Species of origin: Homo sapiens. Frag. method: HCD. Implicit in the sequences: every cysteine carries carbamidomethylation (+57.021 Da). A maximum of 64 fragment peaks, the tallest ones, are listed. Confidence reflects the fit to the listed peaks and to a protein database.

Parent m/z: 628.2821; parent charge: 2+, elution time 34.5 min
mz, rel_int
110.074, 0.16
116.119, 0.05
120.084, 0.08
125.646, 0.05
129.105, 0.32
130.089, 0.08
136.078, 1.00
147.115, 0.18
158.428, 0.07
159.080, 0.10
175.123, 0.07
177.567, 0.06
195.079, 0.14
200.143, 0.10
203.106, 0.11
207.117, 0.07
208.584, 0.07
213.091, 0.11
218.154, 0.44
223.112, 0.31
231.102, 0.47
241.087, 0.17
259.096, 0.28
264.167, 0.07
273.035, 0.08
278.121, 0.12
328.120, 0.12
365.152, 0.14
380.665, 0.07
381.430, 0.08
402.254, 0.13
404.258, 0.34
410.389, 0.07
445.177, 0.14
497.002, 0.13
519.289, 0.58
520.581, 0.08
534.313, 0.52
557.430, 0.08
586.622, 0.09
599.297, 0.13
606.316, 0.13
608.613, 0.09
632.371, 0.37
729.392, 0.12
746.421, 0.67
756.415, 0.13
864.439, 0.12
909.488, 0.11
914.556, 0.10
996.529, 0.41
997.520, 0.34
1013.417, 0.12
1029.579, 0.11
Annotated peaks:
ion	m/z
y1	147.115
y2	218.154
y4	404.258
y5	519.289
y6	632.371
y7	746.421
y8	909.488
b2	259.096
y1-H2O	129.105
y1-NH3	130.089
y2-H2O	200.143
y7-NH3	729.392
b2-H2O	241.087
b3-H2O	328.120
a2	231.102
int. SYN	365.152
imm Y	136.078
Match: EESYNLDSVAK isolated at M+1
Confidence: 90%
Not ruled out: none
Mods: none; Chemical formula: C53H83N13O22; Matched intensity: 54%; Protein's organism: Homo sapiens; Precursor neutral mass: 1254.550 Da (M+1 peak); Order taken from the database: S8-V9